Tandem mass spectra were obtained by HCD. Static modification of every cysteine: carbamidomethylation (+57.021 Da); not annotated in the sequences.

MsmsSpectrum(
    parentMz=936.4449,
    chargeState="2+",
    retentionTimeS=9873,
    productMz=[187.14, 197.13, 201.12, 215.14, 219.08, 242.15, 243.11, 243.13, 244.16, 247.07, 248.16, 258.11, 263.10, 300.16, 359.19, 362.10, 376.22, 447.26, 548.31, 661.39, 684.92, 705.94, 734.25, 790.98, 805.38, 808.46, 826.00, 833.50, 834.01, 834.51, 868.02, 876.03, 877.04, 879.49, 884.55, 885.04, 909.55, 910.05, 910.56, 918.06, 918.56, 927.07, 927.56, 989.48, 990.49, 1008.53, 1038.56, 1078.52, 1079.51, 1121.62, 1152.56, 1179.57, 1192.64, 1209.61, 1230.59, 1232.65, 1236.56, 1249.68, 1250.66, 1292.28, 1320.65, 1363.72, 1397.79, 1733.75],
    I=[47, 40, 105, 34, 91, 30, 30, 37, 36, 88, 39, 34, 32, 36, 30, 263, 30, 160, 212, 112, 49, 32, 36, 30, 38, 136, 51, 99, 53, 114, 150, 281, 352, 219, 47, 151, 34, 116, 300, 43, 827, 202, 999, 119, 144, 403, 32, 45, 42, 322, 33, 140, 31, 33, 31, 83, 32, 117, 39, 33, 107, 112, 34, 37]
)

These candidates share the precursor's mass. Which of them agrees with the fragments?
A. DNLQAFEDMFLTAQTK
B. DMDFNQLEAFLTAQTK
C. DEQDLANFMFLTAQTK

Choose B, DMDFNQLEAFLTAQTK.

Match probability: 99%
Fragment ions: 219.08 a(2); 247.07 b(2); 248.16 y(2); 359.19 y(3)-NH3; 362.10 b(3); 376.22 y(3); 447.26 y(4); 548.31 y(5); 661.39 y(6); 734.25 b(6)-NH3; 808.46 y(7); 879.49 y(8); 1008.53 y(9); 1121.62 y(10); 1232.65 y(11)-NH3; 1249.68 y(11); 1363.72 y(12)